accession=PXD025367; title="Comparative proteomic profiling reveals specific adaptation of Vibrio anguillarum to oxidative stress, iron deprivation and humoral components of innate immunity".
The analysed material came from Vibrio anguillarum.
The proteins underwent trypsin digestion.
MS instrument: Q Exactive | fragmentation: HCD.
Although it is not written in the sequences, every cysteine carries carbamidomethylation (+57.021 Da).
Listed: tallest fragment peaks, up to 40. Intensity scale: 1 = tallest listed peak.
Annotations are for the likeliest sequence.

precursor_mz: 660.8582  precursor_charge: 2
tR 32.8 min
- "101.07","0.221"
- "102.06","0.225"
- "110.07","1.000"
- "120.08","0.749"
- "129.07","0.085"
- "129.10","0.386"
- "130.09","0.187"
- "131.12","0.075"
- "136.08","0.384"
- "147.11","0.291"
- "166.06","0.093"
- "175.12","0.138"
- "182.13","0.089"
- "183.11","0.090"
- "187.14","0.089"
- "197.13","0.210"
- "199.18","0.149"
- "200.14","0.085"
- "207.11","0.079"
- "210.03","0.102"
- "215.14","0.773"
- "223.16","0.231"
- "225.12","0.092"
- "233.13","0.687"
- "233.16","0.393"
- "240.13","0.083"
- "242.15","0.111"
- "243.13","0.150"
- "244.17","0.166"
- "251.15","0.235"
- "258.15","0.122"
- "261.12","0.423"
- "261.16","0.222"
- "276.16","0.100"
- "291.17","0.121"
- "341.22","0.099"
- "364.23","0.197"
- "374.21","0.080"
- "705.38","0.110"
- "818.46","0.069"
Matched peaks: 147.11 = y1 | 291.17 = y3 | 705.38 = y7 | 818.46 = y8 | 243.13 = b2 | 129.10 = y1-H2O | 130.09 = y1-NH3 | 225.12 = b2-H2O | 102.06 = a1 | 215.14 = a2 | 374.21 = internal LPY | 136.08 = imm Y
Interpretation: ELPYLTLAEGSK, 0.90
Molecular formula: C60H97N13O20 | Calculated mass: 1319.6973 Da | Error: +3.5 ppm | Share of listed intensity explained: 31% | Bonds covered: 5 of 11 | From protein: Pyruvate dehydrogenase E1 component (aceE, A0A289G9Q7)